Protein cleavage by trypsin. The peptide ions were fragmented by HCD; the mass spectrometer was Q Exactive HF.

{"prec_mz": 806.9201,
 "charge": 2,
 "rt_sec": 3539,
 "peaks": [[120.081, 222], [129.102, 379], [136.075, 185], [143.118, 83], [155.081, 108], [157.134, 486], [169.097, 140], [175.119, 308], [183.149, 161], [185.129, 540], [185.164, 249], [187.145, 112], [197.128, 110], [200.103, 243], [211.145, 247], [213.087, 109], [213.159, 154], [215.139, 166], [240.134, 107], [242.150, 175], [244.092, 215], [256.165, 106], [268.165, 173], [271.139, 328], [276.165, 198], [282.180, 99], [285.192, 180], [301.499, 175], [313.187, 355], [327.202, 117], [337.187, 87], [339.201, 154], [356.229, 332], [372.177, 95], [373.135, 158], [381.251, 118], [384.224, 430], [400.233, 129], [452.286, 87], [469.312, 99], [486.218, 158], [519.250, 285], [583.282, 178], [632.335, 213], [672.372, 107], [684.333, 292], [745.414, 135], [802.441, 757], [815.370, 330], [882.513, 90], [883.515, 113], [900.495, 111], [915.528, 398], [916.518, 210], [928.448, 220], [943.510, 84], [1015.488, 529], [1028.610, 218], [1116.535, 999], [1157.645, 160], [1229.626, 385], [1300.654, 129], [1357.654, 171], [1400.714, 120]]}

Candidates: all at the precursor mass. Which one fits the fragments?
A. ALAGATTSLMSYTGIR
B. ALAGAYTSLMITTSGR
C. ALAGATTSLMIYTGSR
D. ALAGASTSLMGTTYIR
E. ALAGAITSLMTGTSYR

E (ALAGAITSLMTGTSYR). Matched b and y fragment ions: 8 for A, 8 for B, 9 for C, 8 for D and 13 for E.

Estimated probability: 99%
Ion assignments: Y immonium 136.075; a2+ 157.134; y1+ 175.119; b2+ 185.129; AGA internal 200.103; LAG internal 242.150; b3+ 256.165; a4+ 285.192; b4+ 313.187; a5+ 356.229; b5+ 384.224; y5+ 583.282; y6+ 684.333; y7+ 815.370; y8+ 928.448; y9+ 1015.488; y10+ 1116.535; y11+ 1229.626; y12+ 1300.654